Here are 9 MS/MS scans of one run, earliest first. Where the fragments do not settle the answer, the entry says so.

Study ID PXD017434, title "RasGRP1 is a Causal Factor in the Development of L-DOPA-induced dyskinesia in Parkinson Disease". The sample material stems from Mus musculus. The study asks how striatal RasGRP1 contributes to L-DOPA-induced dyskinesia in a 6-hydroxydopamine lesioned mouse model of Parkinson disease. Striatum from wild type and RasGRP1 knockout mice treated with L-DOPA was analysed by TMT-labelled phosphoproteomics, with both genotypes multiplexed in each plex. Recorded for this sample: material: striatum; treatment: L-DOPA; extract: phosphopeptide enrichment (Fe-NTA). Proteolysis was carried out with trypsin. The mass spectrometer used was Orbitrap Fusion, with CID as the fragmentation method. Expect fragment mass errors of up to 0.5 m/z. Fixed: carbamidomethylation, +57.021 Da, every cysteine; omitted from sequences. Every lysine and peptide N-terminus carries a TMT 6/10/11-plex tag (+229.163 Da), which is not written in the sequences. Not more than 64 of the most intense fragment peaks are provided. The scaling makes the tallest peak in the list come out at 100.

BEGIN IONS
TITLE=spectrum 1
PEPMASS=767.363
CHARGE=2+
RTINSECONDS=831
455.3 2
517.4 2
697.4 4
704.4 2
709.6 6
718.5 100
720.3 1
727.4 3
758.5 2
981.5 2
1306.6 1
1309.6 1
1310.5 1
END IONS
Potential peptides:
1. RS[Phospho]PTHEMNPR (confidence 60%)
Peaks accounted for:
ion	m/z
b2-H3PO4	455.3
y4	517.4
prec-H3PO4^2	718.5
prec-H2O^2	758.5
y8	981.5

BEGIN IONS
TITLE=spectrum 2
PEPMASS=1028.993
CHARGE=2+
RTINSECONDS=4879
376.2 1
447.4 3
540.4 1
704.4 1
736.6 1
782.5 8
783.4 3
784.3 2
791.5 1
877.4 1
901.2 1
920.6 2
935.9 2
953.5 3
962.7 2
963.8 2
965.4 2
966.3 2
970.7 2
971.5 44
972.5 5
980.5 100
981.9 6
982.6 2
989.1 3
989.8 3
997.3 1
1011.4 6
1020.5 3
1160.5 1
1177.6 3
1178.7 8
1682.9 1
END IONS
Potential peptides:
1. FYYSSGSSS[Phospho]PTHAK (confidence 55%)
2. FYYSSGS[Phospho]SSPTHAK (confidence 15%)
3. FYYSSGSS[Phospho]SPTHAK (confidence 10%)
The fragments leave the site open.
Taxon: Mus musculus
Peaks accounted for under the best match:
ion	m/z
y1	376.2
y2	447.4
y5	782.5
y5 M+1	783.4
b5	877.4
prec-H3PO4^2	980.5
b9-H3PO4	1177.6

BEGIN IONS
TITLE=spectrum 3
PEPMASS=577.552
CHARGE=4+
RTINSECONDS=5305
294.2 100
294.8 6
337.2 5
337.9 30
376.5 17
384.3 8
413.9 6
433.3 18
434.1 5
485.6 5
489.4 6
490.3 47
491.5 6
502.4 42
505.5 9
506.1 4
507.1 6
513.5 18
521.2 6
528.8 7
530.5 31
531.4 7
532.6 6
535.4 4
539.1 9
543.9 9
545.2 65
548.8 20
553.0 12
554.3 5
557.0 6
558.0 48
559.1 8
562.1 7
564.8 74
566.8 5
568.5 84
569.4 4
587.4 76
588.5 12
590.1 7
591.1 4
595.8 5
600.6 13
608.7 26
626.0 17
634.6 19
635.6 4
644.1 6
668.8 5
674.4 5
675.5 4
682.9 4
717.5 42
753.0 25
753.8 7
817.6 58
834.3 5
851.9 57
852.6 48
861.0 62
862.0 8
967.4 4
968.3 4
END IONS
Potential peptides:
1. KDSGS[Phospho]SSVFAESPGGK (confidence 30%)
2. KDSGSS[Phospho]SVFAESPGGK (confidence 25%)
3. KDS[Phospho]GSSSVFAESPGGK (confidence 20%)
4. KDSGSSS[Phospho]VFAESPGGK (confidence 20%)
The fragments leave the site open.
Taxon: Mus musculus
Peaks accounted for under the best match:
ion	m/z
b1^2 or y4^2	294.2
y5^2	337.9
y1	376.5
y2	433.3
y2 M+1	434.1
y3	490.3
y3 M+1	491.5
b7-H3PO4^2	545.2
y4 or b1	587.4
b9^2	717.5
b10^2	753.0
b11^2	817.6
y15^2 or b12^2	861.0

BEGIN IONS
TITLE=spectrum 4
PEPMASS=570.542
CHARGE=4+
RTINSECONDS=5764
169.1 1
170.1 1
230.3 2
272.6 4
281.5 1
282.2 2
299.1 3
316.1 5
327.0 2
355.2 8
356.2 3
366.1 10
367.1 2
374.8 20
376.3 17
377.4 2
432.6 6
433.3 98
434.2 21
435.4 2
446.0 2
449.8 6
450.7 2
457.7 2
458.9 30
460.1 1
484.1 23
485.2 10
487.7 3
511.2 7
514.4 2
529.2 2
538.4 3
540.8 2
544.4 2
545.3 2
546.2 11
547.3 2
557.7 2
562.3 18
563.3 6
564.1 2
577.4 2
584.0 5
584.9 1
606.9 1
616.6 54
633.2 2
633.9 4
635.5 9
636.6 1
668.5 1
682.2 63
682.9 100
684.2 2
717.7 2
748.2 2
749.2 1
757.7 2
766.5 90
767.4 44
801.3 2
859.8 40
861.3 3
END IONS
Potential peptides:
1. ETS[Phospho]PTRGEPVPAWEGK (confidence 65%)
2. ETSPT[Phospho]RGEPVPAWEGK (confidence 35%)
The fragments leave the site open.
Taxon: Mus musculus
Peaks accounted for under the best match:
ion	m/z
y4^2	374.8
y1	376.3
y1 M+1	377.4
y2	433.3
y2 M+1	434.2
y6^2	458.9
prec-H3PO4^4	546.2
y3	562.3
y3 M+1	563.3
b10^2 or b11-H3PO4^2	682.2
b12^2	766.5
b13^2	859.8

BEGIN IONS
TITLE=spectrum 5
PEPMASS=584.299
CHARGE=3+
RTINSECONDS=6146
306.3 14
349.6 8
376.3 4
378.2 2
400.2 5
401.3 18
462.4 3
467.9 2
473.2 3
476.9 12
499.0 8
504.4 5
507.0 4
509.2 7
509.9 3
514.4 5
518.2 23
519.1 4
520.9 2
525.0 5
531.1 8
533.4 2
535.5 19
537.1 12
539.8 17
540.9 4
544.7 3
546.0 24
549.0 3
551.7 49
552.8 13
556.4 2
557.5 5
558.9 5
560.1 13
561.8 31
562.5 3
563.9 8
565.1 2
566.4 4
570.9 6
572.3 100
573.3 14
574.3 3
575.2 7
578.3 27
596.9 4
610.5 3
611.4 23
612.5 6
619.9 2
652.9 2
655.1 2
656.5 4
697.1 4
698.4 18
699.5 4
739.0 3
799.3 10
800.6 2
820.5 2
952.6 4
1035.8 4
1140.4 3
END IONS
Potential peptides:
1. LETT[Phospho]PTTSPLPER (confidence 95%)
Taxon: Mus musculus
Peaks accounted for:
ion	m/z
y5^2	306.3
y6^2	349.6
y7^2	400.2
y3	401.3
b6^2	476.9
y9^2	499.0
y4	514.4
b7-H2O^2	518.2
prec-H3PO4^3	551.7
b8-H2O^2	561.8
prec-H2O^3	578.3
y5	611.4
y5 M+1	612.5
y6	698.4
y6 M+1	699.5
y7	799.3
b6	952.6
b8	1140.4

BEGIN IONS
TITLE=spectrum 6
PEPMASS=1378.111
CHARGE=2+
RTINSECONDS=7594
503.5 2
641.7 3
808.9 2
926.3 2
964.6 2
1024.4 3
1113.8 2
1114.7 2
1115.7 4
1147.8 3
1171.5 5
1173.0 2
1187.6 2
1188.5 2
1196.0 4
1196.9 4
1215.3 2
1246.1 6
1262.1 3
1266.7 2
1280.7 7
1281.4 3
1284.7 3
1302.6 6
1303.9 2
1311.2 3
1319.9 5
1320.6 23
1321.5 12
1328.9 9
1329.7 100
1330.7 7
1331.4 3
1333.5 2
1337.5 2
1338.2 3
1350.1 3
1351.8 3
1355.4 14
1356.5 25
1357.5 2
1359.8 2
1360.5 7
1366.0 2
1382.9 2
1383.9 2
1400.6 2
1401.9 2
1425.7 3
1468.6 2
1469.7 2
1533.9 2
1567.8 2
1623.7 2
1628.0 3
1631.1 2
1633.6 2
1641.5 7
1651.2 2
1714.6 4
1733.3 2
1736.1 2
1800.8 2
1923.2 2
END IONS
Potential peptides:
1. TLS[Phospho]QSSESGTLPSGPPGHTMEVSC (confidence 25%)
2. TLSQS[Phospho]SESGTLPSGPPGHTMEVSC (confidence 25%)
3. TLSQSS[Phospho]ESGTLPSGPPGHTMEVSC (confidence 15%)
4. T[Phospho]LSQSSESGTLPSGPPGHTMEVSC (confidence 15%)
The fragments leave the site open.
Peaks accounted for under the best match:
ion	m/z
b7-H2O	1024.4
y11	1171.5
b11-H3PO4	1302.6
prec-H3PO4^2	1328.9
y13-H2O	1337.5
y13	1355.4
y14	1468.6
y14 M+1	1469.7
b14	1641.5

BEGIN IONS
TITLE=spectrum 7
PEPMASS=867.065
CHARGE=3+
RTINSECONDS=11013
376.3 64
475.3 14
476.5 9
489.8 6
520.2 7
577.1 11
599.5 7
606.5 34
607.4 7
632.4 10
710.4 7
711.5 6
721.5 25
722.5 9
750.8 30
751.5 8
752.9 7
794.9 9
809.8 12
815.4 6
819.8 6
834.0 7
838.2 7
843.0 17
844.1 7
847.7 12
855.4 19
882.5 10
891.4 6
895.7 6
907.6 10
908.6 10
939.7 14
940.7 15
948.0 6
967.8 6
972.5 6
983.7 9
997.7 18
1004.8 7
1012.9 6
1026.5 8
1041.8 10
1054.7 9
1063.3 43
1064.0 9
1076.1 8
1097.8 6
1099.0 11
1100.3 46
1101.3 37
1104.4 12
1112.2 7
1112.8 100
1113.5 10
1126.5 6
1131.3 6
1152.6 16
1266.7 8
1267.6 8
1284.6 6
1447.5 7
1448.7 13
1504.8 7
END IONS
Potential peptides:
1. GASS[Phospho]PDM[Oxidation]EPSYGGGLFDMVK (confidence 80%)
2. GAS[Phospho]SPDM[Oxidation]EPSYGGGLFDMVK (confidence 15%)
The fragments leave the site open.
Taxon: Mus musculus
Peaks accounted for under the best match:
ion	m/z
y1	376.3
y2	475.3
y9^2	577.1
y3	606.5
y3 M+1	607.4
y4	721.5
y4 M+1	722.5
y12^2	750.8
b12^2	752.9
b14^2	809.8
b16^2	939.7
b17^2	997.7
b18^2	1063.3
b8	1100.3
b8 M+1	1101.3
b19^2	1112.8
y9	1152.6
b10	1284.6
b11	1447.5

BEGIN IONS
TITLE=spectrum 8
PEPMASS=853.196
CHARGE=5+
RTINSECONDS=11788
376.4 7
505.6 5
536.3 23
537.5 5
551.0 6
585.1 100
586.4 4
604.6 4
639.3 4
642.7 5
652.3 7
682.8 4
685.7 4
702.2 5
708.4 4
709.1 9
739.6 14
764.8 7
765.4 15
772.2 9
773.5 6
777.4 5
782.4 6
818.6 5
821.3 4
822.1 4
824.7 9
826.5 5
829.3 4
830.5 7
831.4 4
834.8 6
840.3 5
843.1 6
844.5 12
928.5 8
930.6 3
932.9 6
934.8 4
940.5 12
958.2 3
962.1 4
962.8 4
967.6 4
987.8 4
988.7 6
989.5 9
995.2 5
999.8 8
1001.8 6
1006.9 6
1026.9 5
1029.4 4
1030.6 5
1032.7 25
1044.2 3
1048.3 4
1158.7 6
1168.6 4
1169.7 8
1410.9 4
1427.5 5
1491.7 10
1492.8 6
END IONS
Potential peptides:
1. GHDLSPLAS[Phospho]DILT[Phospho]NTSGSMDEGDDYLPPTTPAVEK (confidence 10%)
2. GHDLSPLAS[Phospho]DILTNT[Phospho]SGSMDEGDDYLPPTTPAVEK (confidence 10%)
3. GHDLSPLAS[Phospho]DILTNTS[Phospho]GSMDEGDDYLPPTTPAVEK (confidence 10%)
4. GHDLSPLAS[Phospho]DILTNTSGS[Phospho]MDEGDDYLPPTTPAVEK (confidence 10%)
The fragments leave the site open.
Peaks accounted for under the best match:
ion	m/z
y1	376.4
y8^2	536.3
y9^2	585.1
y3	604.6
b4	652.3
b5	739.6
y5	772.2
b18-H3PO4^2	1029.4
y9	1168.6
y20^2	1169.7

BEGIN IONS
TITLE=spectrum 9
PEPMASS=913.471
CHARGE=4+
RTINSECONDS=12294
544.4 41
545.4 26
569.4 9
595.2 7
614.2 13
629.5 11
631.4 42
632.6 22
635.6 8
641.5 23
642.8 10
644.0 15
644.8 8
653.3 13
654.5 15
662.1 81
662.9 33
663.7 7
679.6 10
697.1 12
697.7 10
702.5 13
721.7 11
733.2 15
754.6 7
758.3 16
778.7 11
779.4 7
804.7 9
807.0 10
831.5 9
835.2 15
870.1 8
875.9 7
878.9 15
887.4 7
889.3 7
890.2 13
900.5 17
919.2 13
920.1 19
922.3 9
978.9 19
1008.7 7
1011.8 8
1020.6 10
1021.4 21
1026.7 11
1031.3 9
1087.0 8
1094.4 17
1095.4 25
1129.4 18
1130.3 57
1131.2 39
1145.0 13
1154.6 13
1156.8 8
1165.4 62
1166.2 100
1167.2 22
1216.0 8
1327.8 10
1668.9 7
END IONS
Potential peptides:
1. GASPVPESSLTADLLSVDAFAAPS[Phospho]PASTASPAK (confidence 70%)
2. GASPVPESSLTADLLSVDAFAAPSPAS[Phospho]TASPAK (confidence 10%)
3. GASPVPESSLTADLLSVDAFAAPSPAST[Phospho]ASPAK (confidence 5%)
The fragments leave the site open.
Taxon: Mus musculus
Peaks accounted for under the best match:
ion	m/z
y3	544.4
y4	631.4
y4 M+1	632.6
b5	641.5
y11^2	662.1
y12^2	697.7
y5	702.5
y13^2	733.2
prec-H3PO4^4	889.3
b19-H2O^2	1011.8
b19^2	1020.6
b20^2	1094.4
b10	1154.6
b22^2	1165.4